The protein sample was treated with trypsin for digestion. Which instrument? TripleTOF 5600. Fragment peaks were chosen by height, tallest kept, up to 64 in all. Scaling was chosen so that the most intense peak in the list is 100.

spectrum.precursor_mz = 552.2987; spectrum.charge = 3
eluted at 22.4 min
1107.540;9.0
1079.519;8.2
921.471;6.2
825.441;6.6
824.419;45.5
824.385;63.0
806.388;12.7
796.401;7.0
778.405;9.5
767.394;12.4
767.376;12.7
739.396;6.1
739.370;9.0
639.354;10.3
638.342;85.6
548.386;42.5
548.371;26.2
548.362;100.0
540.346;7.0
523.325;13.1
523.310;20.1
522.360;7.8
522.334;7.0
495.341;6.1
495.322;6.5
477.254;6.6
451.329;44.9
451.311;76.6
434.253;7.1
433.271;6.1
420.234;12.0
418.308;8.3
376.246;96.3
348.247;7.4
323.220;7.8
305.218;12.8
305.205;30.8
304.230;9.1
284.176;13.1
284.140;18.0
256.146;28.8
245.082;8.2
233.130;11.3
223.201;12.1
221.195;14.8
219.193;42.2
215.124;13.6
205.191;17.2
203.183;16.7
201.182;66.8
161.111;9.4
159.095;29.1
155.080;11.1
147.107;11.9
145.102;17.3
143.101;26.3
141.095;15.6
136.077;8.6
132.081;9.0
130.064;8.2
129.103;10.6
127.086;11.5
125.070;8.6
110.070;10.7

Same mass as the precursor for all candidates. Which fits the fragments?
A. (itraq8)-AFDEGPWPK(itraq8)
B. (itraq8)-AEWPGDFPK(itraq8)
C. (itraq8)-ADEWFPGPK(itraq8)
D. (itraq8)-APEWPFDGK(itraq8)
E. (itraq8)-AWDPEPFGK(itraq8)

Which one? A, (itraq8)-AFDEGPWPK(itraq8). b and y ions matched in the spectrum: 9 for A, 5 for B, 5 for C, 3 for D and 2 for E.

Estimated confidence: 99%
Labelled peaks: 451.311 -> y1, 548.371 -> y2, 376.246 -> b1, 523.325 -> b2, 638.342 -> b3, 767.394 -> b4, 824.419 -> b5, 921.471 -> b6, 1107.540 -> b7, 806.388 -> b5-H2O, 348.247 -> a1, 495.322 -> a2, 739.396 -> a4, 305.218 -> intact tag, 639.354 -> b3 isotope